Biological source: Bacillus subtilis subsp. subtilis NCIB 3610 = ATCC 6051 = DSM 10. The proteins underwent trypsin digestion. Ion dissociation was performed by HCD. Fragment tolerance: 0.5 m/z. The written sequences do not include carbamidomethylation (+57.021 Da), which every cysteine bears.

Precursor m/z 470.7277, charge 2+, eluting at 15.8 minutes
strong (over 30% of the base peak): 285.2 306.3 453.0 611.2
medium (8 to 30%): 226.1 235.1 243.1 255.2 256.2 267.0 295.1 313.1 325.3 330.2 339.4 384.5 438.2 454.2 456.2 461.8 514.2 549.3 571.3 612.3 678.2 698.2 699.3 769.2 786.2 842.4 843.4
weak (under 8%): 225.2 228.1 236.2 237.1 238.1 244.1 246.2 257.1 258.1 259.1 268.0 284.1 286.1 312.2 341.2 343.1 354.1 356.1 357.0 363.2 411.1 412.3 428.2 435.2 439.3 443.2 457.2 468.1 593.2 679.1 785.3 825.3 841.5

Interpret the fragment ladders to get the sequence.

The precursor sits at m/z 470.7277 with charge 2+, so the neutral mass is 939.441 Da.

Starting from water plus a proton (19.018), the y series reads from the C-terminus:
y2 255.2: +236.2 = perhaps H + V (order unknown)
y3 356.1: +100.9 = T
y5 514.2: +158.1 = perhaps A + S, or G + T (order unknown)
y6 611.2: +97.0 = P
y7 698.2: +87.0 = S
y8 769.2: +71.0 = A
Delta (MH+ - last y): 171.2 = perhaps G + N (order unknown)

Reading from the N-terminal end, the b series starts at a proton (1.007):
b ion 243.1: +242.1 = perhaps E + L/I, or K/Q + N (order unknown)
b ion 330.2: +87.1 = S
b ion 785.3: +455.1 = an unresolved gap
The last b ion falls 137.1 short of MH+ minus water, which corresponds to H

Given the precursor mass, the b ion at 785.3 and the y ion at 255.2 break bonds that are 99.0 apart: V

What the steps support is [171.2 Da]ASP[158.1 Da]TVH; they leave the rest open.

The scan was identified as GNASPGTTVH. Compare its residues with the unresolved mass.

- GN: calculated 171.064, observed 171.2
- GT: calculated 158.069, observed 158.1
Total: 939.441 Da calculated, 939.441 Da from the precursor.

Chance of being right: 99%
Peak labels: b3-H2O at 225.2, b3-NH3 at 226.1, b3 at 243.1, y2 at 255.2, y6²⁺ at 306.3, b4-H2O at 312.2, b4-NH3 at 313.1, b4 at 330.2, y3 at 356.1, p-H2O²⁺ at 461.8, y5 at 514.2, y6-H2O at 593.2, y6 at 611.2, y6 M+1 at 612.3, y7 at 698.2, y7 M+1 at 699.3, y8 at 769.2, b9 at 785.3